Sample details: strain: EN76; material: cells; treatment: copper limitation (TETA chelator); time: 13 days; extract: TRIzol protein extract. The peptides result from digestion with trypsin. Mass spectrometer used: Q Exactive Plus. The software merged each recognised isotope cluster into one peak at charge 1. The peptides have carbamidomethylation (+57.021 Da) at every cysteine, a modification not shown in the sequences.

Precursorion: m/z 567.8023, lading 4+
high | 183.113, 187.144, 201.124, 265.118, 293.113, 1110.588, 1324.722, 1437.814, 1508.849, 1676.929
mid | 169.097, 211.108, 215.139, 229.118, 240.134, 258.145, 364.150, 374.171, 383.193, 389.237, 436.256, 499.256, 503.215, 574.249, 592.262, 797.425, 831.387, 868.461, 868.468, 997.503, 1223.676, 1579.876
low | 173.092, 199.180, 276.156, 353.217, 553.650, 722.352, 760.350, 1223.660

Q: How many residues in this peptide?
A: Length: 20 residues.

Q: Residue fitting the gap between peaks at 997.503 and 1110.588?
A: The gap is 113.085, which matches leucine or isoleucine (L/I), residue mass 113.084.

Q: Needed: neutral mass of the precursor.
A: Take the m/z, subtract 1.00728, multiply what remains by 4, and you get 2267.180 Da.

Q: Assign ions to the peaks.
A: y2 +EK 276.156, y3 +L 389.237, y6 +HRD 797.425, y7 +A 868.461, y8 +E 997.503, y8(2+) 499.256, y9 +I 1110.588, y10 +I 1223.676, y11 +T 1324.722, y12 +L 1437.814, y13 +A 1508.849, y14 +A 1579.876, y15 +P 1676.929, b2 +EV 229.118, b5 +YEA 592.262, b7 +PA 760.350, b8 +A 831.387, y2-18 258.145, b2-18 211.108, b3-18 374.171, b4-18 503.215, b5-18 574.249, a2 201.124, int AP 169.097, int LT-28 187.144, int LT 215.139, int APA 240.134, int YE-28 265.118, int YE 293.113, int PAAL 353.217, int YEA 364.150

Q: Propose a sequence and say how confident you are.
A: EVYEAPAALTIIEAHRDLEK
Match confidence: high

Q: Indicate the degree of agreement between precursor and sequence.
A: The computed m/z is 567.8022; the error is therefore +0.1 ppm.